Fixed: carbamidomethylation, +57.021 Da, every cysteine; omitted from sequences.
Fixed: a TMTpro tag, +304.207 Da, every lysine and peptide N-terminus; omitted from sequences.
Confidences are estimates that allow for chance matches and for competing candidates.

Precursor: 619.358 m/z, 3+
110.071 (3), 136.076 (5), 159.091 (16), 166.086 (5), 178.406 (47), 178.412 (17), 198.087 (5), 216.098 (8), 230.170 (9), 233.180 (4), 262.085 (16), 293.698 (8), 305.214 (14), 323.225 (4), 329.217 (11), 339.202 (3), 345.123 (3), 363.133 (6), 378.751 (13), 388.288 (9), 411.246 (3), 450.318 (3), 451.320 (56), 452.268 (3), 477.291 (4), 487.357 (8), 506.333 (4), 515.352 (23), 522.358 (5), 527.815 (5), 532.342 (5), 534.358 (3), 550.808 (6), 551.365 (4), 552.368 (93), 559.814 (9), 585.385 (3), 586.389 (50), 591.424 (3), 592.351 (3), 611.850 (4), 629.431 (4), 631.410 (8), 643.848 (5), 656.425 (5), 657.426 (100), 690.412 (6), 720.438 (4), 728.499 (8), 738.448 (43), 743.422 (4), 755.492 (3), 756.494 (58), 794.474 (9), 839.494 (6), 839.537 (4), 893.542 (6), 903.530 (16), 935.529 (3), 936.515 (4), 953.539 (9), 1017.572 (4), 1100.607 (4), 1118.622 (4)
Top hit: PIAAVM(ox)NTWTK
ID confidence: 0.99
Mods: oxidation on M6
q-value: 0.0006
Protein match: Puromycin-sensitive aminopeptidase (NPEPPS, P55786)
Position in protein: 489-499
Measured neutral mass: 1855.052 Da
Annotated peaks: 159.091 is Imm-W; 198.087 is int(NT-H2O); 216.098 is int(NT); 262.085 is int(M(ox)N); 305.214 is tag ion; 345.123 is int(M(ox)NT-H2O); 363.133 is int(M(ox)NT); 411.246 is y4-H2O²⁺; 451.320 is y1; 487.357 is a2; 515.352 is b2; 534.358 is y2-H2O; 552.368 is y2; 586.389 is b3; 629.431 is a4; 657.426 is b4; 720.438 is y3-H2O; 728.499 is a5; 738.448 is y3; 756.494 is b5; 839.494 is y4; 839.537 is b6-CH4SO; 903.530 is b6; 935.529 is y5-H2O; 936.515 is y5-NH3; 953.539 is y5; 1017.572 is b7; 1100.607 is b8-H2O; 1118.622 is b8

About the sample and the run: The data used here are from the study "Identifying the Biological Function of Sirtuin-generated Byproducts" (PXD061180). The sample material stems from Homo sapiens. Sample conditions: strain: HCT116; material: cell lysate; extract: soluble fraction after 48-58 °C heat gradient; multiplexed treatments: water control, O-acetyl-ADP-ribose, ADP-ribose, nicotinamide, NAD, AMP (1 mM each). The proteins underwent trypsin digestion. Acquisition: HCD on Orbitrap Fusion Lumos.